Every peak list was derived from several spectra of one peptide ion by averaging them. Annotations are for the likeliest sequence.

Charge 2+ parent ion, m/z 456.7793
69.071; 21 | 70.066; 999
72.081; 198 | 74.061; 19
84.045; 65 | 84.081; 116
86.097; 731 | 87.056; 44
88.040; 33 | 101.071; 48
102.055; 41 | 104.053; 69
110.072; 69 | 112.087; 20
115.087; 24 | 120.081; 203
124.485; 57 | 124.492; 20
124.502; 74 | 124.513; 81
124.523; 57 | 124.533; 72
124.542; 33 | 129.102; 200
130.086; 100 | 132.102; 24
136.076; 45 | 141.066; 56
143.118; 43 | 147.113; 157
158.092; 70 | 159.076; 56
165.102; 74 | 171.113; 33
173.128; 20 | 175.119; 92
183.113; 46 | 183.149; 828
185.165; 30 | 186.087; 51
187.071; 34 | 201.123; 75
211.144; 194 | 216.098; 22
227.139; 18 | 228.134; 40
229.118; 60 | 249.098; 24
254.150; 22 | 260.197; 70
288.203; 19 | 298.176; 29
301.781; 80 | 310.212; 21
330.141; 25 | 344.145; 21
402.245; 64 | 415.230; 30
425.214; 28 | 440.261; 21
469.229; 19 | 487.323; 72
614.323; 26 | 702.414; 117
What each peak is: y1 at 147.113, y2 at 260.197, y5 at 487.323, y7 at 702.414, b2 at 211.144, b3 at 298.176, y1-H2O at 129.102, y1-NH3 at 130.086, a2 at 183.149, int(GL-CO) at 143.118, int(QG-CO) at 158.092, int(GL) at 171.113, int(IS-CO) at 173.128, int(IS-H2O) at 183.113, int(QG) at 186.087, int(IS) at 201.123, int(SQ) at 216.098, int(GGL) at 228.134, int(SQGG) at 330.141, P immonium at 70.066, Q-NH3 immonium at 84.045, K-NH3 immonium at 84.081, L/I immonium at 86.097, Q immonium at 101.071
ID: PISQGGLLK
ID confidence: 99%
Theoretical neutral mass: 911.5440 Da | Share of listed intensity explained: 68% | Source protein: Glutamate synthase [NADPH] large chain (gltB, P09831) | Protein positions: 777-785 | Order taken from the database: P1-I2, G5-L7

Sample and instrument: The sample material stems from Escherichia coli. MS/MS fragmentation: HCD.